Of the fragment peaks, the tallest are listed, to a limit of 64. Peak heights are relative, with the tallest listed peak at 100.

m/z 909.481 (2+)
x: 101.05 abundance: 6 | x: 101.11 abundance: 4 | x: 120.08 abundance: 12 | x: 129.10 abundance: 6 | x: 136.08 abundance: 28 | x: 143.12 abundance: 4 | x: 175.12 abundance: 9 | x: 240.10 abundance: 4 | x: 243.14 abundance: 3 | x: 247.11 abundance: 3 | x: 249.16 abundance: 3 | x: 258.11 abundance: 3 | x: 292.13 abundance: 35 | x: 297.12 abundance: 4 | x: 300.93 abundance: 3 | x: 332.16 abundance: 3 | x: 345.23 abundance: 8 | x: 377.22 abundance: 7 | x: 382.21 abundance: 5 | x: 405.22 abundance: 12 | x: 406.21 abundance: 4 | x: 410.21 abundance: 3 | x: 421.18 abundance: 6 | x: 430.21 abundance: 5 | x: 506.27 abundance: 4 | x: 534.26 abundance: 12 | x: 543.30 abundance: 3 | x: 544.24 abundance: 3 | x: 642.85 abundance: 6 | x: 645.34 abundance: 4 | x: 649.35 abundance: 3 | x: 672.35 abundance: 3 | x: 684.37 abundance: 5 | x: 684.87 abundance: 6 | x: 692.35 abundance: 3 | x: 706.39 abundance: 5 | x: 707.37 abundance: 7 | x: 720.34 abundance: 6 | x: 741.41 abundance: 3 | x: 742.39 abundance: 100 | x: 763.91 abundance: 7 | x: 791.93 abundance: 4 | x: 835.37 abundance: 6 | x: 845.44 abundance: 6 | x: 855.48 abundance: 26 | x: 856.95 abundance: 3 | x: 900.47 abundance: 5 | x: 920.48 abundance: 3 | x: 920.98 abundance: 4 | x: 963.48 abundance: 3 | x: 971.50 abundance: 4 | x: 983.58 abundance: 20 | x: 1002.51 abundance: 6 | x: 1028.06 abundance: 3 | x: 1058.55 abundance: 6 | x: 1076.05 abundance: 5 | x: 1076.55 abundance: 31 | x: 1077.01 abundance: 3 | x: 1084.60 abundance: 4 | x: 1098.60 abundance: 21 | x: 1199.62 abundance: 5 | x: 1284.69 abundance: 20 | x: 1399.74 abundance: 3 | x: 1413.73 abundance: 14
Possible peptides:
- GAYIEWDKLPGGGEGIR 0.90
Formula: C82H124N22O25
Theoretical neutral mass: 1816.9108 Da
Share of listed intensity explained: 74%
Bond coverage: 11 of 16
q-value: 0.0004
Neutral mass: 1816.947 Da
Order not shown by the fragments: G1-A2, G11-E14, G15-I16
Fragment assignments: y1 175.12, y3 345.23, y7 645.34, y8 742.39, y9 855.48, y10 983.58, y11 1098.60, y12 1284.69, y12^2 642.85, y13 1413.73, y13^2 707.37, y14^2 763.91, y15^2 845.44, b3 292.13, b4 405.22, b5 534.26, b6 720.34, b7 835.37, b8 963.48, b9 1076.55, b9-H2O 1058.55, a4 377.22, a5 506.27, a6 692.35, precursor-H2O^2 900.47, IE internal 243.14, WDK internal 430.21, WDKL internal 543.30, IEWD internal 544.24, immonium Y 136.08

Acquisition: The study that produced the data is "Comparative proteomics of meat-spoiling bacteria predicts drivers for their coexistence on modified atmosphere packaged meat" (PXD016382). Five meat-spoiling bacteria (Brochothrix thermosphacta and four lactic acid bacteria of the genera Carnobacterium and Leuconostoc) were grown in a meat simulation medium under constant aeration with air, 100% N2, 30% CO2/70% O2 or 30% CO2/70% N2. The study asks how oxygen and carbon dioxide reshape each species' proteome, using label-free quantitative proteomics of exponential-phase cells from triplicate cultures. Digestion enzyme: trypsin. Run on Q Exactive HF-X, fragmented with HCD.